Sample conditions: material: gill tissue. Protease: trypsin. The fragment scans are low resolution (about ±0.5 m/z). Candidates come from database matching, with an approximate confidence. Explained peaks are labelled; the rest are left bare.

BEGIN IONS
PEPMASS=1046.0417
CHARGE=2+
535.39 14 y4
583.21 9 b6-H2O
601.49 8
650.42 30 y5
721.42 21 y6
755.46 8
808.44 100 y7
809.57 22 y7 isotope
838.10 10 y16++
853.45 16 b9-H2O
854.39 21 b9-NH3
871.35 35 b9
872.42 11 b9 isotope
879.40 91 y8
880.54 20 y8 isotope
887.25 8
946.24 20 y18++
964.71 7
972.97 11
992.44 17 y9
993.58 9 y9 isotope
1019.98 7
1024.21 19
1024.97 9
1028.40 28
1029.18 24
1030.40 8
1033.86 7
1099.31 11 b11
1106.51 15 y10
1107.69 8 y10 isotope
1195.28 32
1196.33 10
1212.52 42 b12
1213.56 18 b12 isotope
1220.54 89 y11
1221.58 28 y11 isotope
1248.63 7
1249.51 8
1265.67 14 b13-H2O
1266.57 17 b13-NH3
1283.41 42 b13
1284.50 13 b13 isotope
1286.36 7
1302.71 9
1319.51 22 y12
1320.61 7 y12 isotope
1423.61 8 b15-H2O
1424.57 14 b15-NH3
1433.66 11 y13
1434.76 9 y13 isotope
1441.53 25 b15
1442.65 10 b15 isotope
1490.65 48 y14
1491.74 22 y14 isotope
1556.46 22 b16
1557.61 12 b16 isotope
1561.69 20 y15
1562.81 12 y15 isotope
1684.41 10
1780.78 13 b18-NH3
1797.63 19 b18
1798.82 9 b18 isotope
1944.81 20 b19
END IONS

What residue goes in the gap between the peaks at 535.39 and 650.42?
The residue mass of aspartate (D) is 115.03, which matches the gap of 115.03.

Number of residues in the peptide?
It has 20 residues.

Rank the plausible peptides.
SITDLAGNVNNIASADQIFK 99%

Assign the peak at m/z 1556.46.
Ion: b16. m/z: 1556.46. Corresponds to the first 16 residues (SITDLAGNVNNIASAD), charge 1+.

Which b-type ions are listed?
b9, b11, b12, b13, b15, b16, b18 and b19.

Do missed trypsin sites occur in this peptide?
No missed cleavages.

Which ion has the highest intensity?
The identity of the m/z 808.44 peak is y7: the last 7 residues (SADQIFK), charge 1+.